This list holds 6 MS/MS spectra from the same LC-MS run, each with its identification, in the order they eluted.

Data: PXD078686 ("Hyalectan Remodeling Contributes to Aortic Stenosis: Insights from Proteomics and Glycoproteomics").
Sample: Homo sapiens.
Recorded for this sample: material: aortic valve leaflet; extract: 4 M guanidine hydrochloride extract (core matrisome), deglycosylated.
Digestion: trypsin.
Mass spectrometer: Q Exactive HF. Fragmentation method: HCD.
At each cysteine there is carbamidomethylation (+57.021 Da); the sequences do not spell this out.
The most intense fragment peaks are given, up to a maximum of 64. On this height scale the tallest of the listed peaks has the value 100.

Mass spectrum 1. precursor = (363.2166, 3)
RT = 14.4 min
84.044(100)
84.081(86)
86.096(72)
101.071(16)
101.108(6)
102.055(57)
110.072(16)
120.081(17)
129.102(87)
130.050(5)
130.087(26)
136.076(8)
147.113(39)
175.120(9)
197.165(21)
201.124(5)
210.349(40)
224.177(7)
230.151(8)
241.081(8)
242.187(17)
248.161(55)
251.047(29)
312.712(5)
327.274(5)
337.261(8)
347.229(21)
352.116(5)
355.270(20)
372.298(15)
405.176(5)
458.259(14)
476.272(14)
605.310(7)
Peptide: KLLQEEVTK
Probability correct: 99%
Other candidates: n/a
Precursor mass error: -0.5 ppm
Peak annotations: 84.044 -> immonium E-H2O; 84.081 -> immonium K-NH3; 86.096 -> immonium L/I; 101.071 -> immonium Q; 101.108 -> a1; 102.055 -> immonium E; 129.102 -> y1-H2O; 130.087 -> y1-NH3; 147.113 -> y1; 224.177 -> b2-H2O; 230.151 -> y2-H2O; 242.187 -> b2; 248.161 -> y2; 327.274 -> a3; 337.261 -> b3-H2O; 347.229 -> y3; 355.270 -> b3; 458.259 -> y4-H2O; 476.272 -> y4; 605.310 -> y5

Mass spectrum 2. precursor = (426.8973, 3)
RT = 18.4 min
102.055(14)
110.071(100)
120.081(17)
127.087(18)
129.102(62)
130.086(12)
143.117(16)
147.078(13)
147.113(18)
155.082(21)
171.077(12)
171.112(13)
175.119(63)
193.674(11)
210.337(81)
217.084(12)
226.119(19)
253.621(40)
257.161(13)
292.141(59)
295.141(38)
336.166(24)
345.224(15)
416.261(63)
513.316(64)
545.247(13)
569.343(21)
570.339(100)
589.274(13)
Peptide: GPLPQASDPAVAR
Probability correct: 90%
Other candidates: n/a
Precursor mass error: -2.1 ppm
Peak annotations: 127.087 -> a2; 155.082 -> b2; 175.119 -> y1; 257.161 -> y5(2+); 345.224 -> y3; 416.261 -> y4; 513.316 -> y5

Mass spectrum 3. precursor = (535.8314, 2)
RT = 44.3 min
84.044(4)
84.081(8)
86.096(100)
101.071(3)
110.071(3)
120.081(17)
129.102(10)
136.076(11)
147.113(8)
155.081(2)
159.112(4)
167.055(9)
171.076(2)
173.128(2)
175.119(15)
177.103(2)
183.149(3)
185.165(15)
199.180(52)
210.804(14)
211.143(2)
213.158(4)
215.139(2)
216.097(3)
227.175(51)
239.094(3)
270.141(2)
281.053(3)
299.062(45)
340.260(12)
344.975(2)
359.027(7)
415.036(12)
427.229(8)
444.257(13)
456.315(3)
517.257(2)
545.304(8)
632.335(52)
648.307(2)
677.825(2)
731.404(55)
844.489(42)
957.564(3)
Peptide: LLIVSTPTAR
Probability correct: 99%
Other candidates: n/a
Precursor mass error: -1.2 ppm
Peak annotations: 86.096 -> immonium L/I; 175.119 -> y1; 185.165 -> IV-CO internal; 199.180 -> a2; 213.158 -> IV internal; 227.175 -> b2; 340.260 -> b3; 427.229 -> y4-NH3; 444.257 -> y4; 545.304 -> y5; 632.335 -> y6; 731.404 -> y7; 844.489 -> y8; 957.564 -> y9

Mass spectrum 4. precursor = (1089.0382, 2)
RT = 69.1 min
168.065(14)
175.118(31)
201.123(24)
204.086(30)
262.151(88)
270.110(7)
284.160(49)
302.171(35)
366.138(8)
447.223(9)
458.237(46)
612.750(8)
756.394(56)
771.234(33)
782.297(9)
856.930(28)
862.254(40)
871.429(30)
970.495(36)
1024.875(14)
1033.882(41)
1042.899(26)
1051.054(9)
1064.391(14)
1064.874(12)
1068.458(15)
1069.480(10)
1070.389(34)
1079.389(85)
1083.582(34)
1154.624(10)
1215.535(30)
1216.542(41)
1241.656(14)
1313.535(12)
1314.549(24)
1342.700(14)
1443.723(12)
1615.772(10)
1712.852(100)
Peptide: SLTYPGDTTSALVDGLQPGER
Probability correct: 99%
Other candidates: n/a
Precursor mass error: -1.4 ppm
Peak annotations: 175.118 -> y1; 201.123 -> b2; 270.110 -> PGD internal; 284.160 -> b3-H2O; 302.171 -> b3; 447.223 -> b4-H2O; 458.237 -> y4; 756.394 -> y7; 856.930 -> y17(2+); 871.429 -> y8; 970.495 -> y9; 1083.582 -> y10; 1154.624 -> y11; 1241.656 -> y12; 1342.700 -> y13; 1443.723 -> y14; 1615.772 -> y16; 1712.852 -> y17

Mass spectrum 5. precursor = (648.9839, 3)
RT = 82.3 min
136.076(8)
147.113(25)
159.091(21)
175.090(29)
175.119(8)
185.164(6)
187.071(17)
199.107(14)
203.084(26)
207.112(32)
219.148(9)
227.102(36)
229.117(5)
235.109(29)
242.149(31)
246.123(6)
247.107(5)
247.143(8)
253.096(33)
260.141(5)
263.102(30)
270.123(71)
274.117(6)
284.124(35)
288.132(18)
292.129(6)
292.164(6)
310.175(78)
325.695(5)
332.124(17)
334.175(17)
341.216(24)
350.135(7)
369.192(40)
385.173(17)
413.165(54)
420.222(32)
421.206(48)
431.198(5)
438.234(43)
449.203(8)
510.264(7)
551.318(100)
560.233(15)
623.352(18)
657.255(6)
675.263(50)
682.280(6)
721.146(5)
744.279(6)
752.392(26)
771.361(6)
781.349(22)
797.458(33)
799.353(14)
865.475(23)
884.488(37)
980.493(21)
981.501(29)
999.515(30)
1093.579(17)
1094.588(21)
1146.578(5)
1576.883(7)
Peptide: WTVPEGEFDSFVIQYK
Probability correct: 99%
Other candidates: n/a
Precursor mass error: -0.3 ppm
Peak annotations: 136.076 -> immonium Y; 147.113 -> y1; 159.091 -> immonium W; 187.071 -> EG internal; 199.107 -> PE-CO internal; 207.112 -> SF-CO internal; 219.148 -> FV-CO internal; 227.102 -> PE internal; 235.109 -> SF internal; 242.149 -> IQ internal; 247.143 -> FV internal; 260.141 -> a2; 263.102 -> FD internal; 270.123 -> b2-H2O; 284.124 -> PEG internal; 288.132 -> b2; 292.129 -> QY internal; 292.164 -> y2-H2O; 310.175 -> y2; 325.695 -> y5(2+); 332.124 -> FDS-H2O internal; 334.175 -> SFV internal; 341.216 -> VIQ internal; 350.135 -> FDS internal; 369.192 -> b3-H2O; 413.165 -> PEGE internal; 420.222 -> y3-H2O; 421.206 -> y3-NH3; 438.234 -> y3; 449.203 -> DSFV internal; 551.318 -> y4; 560.233 -> PEGEF internal; 675.263 -> PEGEFD internal; 771.361 -> y13-NH3(2+); 781.349 -> b7-H2O; 797.458 -> y6; 799.353 -> b7; 884.488 -> y7; 981.501 -> y8-H2O; 999.515 -> y8; 1146.578 -> y9
Apparently also in the isolation window: MALDIEIATYR [z=2] - 175.119 -> y1; 203.084 -> b2; 431.198 -> b4; 510.264 -> y4; 623.352 -> y5; 752.392 -> y6; 865.475 -> y7

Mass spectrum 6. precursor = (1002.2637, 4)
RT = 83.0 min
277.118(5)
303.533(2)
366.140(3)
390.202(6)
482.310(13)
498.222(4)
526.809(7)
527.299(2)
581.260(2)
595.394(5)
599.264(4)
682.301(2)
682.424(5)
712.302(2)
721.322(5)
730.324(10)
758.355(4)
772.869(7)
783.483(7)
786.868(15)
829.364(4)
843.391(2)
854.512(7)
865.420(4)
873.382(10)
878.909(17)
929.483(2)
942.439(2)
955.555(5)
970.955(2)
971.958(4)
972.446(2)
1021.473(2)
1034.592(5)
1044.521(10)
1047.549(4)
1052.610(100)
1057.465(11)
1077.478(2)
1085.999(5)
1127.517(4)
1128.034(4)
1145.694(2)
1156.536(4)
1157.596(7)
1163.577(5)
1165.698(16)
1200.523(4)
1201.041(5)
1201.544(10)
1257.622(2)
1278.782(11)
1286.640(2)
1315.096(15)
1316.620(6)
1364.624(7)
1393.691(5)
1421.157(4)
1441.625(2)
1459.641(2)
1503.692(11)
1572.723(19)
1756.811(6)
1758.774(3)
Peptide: SQLDHMGFHFTTGIP[Oxidation]APSTETELDVLLPTATSLPIPR
Probability correct: 99%
Other candidates: n/a
Precursor mass error: +1.6 ppm
Peak annotations: 482.310 -> y4; 526.809 -> y10(2+); 581.260 -> b5; 595.394 -> y5; 599.264 -> P[Oxidation]APSTE internal; 682.424 -> y6; 712.302 -> b6; 721.322 -> b13-H2O(2+); 730.324 -> b13(2+); 786.868 -> b14(2+); 843.391 -> b15(2+); 854.512 -> y8; 878.909 -> b16(2+); 955.555 -> y9; 970.955 -> b18(2+); 1021.473 -> b19(2+); 1034.592 -> y10-H2O; 1052.610 -> y10; 1077.478 -> b20-NH3(2+); 1085.999 -> b20(2+); 1127.517 -> b21-H2O(2+); 1165.698 -> y11; 1200.523 -> b10; 1201.041 -> b22(2+); 1201.544 -> b22(2+)+i; 1278.782 -> y12; 1315.096 -> b24(2+); 1364.624 -> b25(2+); 1421.157 -> b26(2+); 1441.625 -> b13-H2O; 1459.641 -> b13; 1572.723 -> b14; 1756.811 -> b16